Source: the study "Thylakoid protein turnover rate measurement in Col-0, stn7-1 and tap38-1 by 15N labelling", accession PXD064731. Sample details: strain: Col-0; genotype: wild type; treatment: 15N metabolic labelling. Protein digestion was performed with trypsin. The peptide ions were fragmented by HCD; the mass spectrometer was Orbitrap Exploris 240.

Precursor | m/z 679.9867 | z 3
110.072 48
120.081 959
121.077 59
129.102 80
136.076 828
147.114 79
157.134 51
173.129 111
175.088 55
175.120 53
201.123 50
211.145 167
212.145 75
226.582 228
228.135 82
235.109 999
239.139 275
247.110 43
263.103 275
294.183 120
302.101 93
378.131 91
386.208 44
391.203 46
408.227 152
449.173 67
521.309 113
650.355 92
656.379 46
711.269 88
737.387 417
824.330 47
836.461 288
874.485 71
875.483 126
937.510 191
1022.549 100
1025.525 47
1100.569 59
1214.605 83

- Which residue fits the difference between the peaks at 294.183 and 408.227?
  The residue matching the gap of 114.044 is asparagine (N), residue mass 114.043.

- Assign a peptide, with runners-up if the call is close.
  * DFFDDALNYTVSELNFK | 0.99

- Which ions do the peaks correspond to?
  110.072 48 ?
120.081 959 imm. F
121.077 59 ?
129.102 80 y1-H2O
136.076 828 imm. Y
147.114 79 y1
157.134 51 ?
173.129 111 int. TV-CO
175.088 55 ?
175.120 53 ?
201.123 50 int. TV
211.145 167 ?
212.145 75 ?
226.582 228 ?
228.135 82 int. LN
235.109 999 a2
239.139 275 ?
247.110 43 ?
263.103 275 b2
294.183 120 y2
302.101 93 int. DDA
378.131 91 int. FDD
386.208 44 ?
391.203 46 y3-NH3
408.227 152 y3
449.173 67 int. FDDA
521.309 113 y4
650.355 92 y5
656.379 46 ?
711.269 88 b6
737.387 417 y6
824.330 47 ?
836.461 288 y7
874.485 71 ?
875.483 126 ?
937.510 191 y8
1022.549 100 ?
1025.525 47 ?
1100.569 59 y9
1214.605 83 y10

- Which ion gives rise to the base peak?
  The m/z 235.109 peak is a2, meaning the first 2 residues (DF), charge 1+, minus CO.

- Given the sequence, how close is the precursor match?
  theoretical_mz=679.9862; error=+0.8 ppm.

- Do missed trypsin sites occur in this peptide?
  Zero missed sites.